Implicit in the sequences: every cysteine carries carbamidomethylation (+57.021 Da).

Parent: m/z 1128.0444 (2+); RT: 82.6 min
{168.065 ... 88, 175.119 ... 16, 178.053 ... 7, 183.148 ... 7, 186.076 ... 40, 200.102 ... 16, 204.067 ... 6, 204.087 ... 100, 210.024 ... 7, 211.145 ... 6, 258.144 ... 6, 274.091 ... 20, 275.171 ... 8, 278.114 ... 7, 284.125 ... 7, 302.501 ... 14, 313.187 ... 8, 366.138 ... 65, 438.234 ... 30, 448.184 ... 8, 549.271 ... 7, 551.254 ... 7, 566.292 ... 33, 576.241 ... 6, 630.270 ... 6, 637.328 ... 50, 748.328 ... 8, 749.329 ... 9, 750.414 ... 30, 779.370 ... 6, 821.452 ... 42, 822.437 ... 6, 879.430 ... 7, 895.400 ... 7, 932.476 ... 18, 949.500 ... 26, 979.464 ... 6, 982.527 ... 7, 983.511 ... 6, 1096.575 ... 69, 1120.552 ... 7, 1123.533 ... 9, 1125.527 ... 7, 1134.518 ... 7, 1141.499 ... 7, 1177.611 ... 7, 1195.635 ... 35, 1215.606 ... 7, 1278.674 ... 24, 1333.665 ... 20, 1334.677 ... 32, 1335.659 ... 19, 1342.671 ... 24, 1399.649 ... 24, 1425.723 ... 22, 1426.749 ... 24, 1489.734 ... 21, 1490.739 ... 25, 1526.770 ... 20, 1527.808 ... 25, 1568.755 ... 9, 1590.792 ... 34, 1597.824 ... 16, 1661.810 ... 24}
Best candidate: GYGSTQATFM[+15.9949]VFQALAQYQK
Confidence in the match: 99%
Modified residues: oxidation on M10; Molecular formula: C102H151N25O31S; Theoretical neutral mass: 2254.0729 Da; Matched intensity: 45%; Observed mass: 2254.074 Da
Fragment annotation: 275.171: y2; 438.234: y3; 566.292: y4; 637.328: y5; 750.414: y6; 821.452: y7; 949.500: y8; 1096.575: y9; 1195.635: y10; 1342.671: y11; 1489.734: y12; 1590.792: y13; 1661.810: y14; 278.114: b3; 258.144: y2-NH3; 549.271: y4-NH3; 932.476: y8-NH3; 1278.674: y11-CH4SO; 1597.824: y14-CH4SO; 448.184: b5-H2O; 576.241: b6-H2O; 748.328: b8-H2O; 895.400: b9-H2O; 1141.499: b11-H2O; 313.187: int QAL; 1490.739: y12 isotope

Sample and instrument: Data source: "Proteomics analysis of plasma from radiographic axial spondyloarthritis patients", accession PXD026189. Taxon: Homo sapiens. Experimental condition: material: depleted plasma; treatment: adalimumab; clinical group: axial spondyloarthritis, responder. Cleaved with trypsin. Mass spectrometer: Q Exactive HF.